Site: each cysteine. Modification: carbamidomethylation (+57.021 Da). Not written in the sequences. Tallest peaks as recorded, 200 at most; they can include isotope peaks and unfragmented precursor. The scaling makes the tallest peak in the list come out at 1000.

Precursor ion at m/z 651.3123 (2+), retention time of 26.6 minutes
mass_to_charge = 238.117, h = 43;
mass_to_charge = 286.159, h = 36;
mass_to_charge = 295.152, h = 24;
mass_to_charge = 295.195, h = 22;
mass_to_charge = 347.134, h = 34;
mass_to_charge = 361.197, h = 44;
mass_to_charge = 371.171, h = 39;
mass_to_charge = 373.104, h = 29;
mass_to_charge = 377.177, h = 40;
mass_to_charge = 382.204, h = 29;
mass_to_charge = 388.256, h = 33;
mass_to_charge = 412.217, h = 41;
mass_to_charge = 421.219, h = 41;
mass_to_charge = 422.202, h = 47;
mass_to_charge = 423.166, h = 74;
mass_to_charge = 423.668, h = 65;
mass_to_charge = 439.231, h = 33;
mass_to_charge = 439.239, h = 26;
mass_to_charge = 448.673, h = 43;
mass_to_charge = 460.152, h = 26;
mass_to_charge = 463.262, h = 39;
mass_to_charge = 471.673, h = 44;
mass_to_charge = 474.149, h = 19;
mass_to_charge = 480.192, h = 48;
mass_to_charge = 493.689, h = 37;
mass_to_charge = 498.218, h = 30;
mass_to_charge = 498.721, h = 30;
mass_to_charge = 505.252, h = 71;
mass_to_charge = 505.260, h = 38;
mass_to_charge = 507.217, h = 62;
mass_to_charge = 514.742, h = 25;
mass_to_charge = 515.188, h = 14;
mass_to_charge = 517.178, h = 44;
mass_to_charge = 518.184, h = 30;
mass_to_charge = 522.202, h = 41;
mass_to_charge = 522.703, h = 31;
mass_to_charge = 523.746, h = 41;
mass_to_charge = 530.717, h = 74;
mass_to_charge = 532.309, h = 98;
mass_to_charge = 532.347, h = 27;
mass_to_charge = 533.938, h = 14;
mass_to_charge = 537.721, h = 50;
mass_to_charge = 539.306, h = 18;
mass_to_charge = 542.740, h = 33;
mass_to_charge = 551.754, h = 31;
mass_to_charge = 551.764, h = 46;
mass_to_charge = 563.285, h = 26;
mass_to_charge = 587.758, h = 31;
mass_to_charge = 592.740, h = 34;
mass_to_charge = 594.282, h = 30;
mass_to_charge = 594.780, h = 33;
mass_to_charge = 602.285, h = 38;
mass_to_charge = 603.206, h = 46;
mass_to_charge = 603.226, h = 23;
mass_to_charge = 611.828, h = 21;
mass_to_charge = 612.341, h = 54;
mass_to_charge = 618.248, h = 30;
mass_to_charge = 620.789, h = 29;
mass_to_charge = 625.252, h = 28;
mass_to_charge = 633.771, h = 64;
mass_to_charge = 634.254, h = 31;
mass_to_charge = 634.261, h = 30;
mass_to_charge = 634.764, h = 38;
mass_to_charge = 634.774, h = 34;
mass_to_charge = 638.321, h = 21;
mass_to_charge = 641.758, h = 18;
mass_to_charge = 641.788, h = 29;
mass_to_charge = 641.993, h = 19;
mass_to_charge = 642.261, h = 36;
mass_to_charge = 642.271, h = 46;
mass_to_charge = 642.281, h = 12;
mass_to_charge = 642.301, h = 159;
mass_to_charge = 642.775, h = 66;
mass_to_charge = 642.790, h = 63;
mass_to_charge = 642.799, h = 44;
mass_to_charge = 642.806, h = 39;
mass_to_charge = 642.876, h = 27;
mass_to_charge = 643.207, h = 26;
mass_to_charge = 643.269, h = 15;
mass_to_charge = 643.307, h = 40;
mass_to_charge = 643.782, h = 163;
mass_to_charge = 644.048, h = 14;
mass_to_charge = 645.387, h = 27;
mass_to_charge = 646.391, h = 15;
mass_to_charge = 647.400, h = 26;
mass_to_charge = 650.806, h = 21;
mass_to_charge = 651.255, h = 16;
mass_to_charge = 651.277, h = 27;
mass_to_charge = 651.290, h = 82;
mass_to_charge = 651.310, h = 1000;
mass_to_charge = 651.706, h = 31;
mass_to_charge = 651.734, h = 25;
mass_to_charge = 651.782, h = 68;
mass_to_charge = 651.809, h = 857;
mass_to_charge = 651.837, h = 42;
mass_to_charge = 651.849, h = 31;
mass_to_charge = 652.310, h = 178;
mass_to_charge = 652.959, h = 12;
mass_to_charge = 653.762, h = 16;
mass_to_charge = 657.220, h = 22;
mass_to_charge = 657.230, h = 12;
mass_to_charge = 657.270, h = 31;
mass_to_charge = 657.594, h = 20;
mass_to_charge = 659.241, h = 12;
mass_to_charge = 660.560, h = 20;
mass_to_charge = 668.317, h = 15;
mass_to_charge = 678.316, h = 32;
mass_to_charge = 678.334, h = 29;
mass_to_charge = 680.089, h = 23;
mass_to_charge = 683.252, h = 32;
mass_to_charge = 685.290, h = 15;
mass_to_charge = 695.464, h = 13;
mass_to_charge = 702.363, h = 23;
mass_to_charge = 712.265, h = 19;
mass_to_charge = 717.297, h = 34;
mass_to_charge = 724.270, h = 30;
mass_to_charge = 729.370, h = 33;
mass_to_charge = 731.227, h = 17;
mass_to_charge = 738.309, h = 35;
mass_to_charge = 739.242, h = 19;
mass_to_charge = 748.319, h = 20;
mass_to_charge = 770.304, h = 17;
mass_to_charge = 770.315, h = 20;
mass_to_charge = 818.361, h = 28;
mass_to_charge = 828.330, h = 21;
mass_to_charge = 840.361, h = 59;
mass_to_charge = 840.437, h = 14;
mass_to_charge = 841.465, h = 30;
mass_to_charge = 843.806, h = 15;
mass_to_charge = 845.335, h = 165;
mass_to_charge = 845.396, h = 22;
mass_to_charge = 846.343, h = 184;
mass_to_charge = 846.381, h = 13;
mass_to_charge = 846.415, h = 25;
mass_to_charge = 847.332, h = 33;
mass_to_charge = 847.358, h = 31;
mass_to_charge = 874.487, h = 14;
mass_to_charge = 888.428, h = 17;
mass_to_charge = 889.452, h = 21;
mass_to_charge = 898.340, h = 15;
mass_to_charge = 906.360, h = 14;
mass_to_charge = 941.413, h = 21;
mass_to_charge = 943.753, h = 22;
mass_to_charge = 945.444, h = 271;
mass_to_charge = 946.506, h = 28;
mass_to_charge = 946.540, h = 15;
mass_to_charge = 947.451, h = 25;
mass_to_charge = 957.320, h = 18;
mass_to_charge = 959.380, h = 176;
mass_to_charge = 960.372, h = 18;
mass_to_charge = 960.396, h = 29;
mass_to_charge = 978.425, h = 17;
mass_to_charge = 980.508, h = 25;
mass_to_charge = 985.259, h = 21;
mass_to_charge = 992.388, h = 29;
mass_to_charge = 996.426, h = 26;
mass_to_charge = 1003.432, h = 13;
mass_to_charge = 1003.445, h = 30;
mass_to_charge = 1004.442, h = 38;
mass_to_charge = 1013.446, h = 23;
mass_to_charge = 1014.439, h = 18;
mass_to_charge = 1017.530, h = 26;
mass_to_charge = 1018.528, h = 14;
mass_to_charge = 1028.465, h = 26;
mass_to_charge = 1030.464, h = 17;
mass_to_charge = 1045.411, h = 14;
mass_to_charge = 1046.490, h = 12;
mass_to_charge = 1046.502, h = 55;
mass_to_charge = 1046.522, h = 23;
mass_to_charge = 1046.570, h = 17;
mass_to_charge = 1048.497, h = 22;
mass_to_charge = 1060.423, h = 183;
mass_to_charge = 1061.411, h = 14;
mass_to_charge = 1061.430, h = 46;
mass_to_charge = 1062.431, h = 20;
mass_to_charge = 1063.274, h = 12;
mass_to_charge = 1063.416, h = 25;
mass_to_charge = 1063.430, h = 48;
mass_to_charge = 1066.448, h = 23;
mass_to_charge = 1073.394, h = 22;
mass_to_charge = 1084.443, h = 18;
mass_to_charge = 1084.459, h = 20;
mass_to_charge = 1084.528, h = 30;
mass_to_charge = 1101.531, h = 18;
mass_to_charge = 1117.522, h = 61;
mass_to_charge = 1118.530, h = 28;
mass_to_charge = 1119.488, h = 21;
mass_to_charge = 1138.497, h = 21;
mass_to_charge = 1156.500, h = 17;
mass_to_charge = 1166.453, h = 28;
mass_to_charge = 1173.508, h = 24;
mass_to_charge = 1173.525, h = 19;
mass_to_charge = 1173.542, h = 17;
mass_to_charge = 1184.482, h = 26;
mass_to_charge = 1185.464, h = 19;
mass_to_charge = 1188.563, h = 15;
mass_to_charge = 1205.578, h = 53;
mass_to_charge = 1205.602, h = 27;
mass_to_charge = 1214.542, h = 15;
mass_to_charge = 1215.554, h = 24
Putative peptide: PSATGY(ph)LGSVAAK
Confidence: firm, 99%
PTMs: phosphorylation on Y6
Formula: C54H89N14O21P
Theoretical neutral mass: 1300.6064 Da
Mass error: +2.8 ppm
Backbone bonds with an ion: 9 of 12
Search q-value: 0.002
Protein: Protein Wiz (WIZ, O95785)
Residues: 1344-1356
Protein's organism: Homo sapiens
Neutral mass: 1300.610 Da
Identified fragments: 238.12: b3-18 | 388.26: y4 | 514.74: y10-18^2 | 523.75: y10^2 | 532.31: y6 | 594.28: y12-17^2 | 594.78: y12-17^2 iso1 | 642.30: precursor-18^2 | 642.79: precursor-17^2 | 642.80: precursor-18^2 iso1 | 645.39: y7 | 646.39: y7 iso1 | 651.31: precursor^2 | 657.23: b6 | 770.32: b7 | 888.43: y8 | 945.44: y9 | 1013.45: b10 | 1028.47: y10-18 | 1046.50: y10 | 1066.45: b11-18 | 1084.46: b11 | 1117.52: y11 | 1118.53: y11 iso1

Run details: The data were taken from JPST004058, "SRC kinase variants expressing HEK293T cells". The analysed material came from Homo sapiens. Experimental condition: strain: HEK293T; material: cell lysate; extract: TiO2 phosphopeptide enrichment. For digestion, trypsin was used.